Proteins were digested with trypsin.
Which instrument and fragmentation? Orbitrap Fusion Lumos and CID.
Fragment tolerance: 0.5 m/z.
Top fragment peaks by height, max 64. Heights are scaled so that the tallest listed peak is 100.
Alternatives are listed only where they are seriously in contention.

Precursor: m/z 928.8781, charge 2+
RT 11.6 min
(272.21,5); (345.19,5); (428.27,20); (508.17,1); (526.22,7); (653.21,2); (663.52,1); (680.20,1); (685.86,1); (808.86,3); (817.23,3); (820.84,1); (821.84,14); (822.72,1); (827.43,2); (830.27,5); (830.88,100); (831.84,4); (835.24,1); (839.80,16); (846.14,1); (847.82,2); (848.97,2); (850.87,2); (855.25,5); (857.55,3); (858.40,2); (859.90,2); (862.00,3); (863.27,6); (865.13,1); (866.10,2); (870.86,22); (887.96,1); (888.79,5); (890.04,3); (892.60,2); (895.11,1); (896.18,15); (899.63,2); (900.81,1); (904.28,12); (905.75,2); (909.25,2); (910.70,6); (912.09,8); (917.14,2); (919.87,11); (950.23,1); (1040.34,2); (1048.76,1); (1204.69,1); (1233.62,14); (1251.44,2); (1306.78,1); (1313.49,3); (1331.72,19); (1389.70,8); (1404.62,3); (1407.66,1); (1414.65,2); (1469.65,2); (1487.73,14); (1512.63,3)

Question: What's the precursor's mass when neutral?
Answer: 1855.742 Da, found by subtracting 1.00728 from the m/z and multiplying the difference by 2.

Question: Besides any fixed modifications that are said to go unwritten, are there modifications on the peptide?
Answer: Yes. Modification list: a TMT 6/10/11-plex tag on the N-terminus, phosphorylation on T2 and phosphorylation on T12.

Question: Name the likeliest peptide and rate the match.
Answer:
1) [+229.1629]-DT[+79.9663]PGHGSGWAET[+79.9663]PR (confidence 99%)

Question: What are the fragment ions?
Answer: y2 +PR = 272.21, y12 = 1331.72, y13 +T[+79.9663] = 1512.63, b1 +[+229.1629]-D = 345.19, b2 +T[+79.9663] = 526.22, b5 +PGH = 817.23, b11 = 1404.62, y12-H3PO4 = 1233.62, y12-H2O = 1313.49, y13-H3PO4 = 1414.65, b2-H3PO4 = 428.27, b12-H3PO4 = 1487.73, precursor-H2O 2+ = 919.87

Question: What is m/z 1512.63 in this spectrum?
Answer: mz=1512.63; ion=y13; description=the last 13 residues (TPGHGSGWAETPR), charge 1+

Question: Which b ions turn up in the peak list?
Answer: b1, b2, b5 and b11.

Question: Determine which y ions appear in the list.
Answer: y2, y12 and y13.

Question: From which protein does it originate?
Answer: Splicing factor 3B subunit 1 (SF3B1, O75533), residues 302 to 315.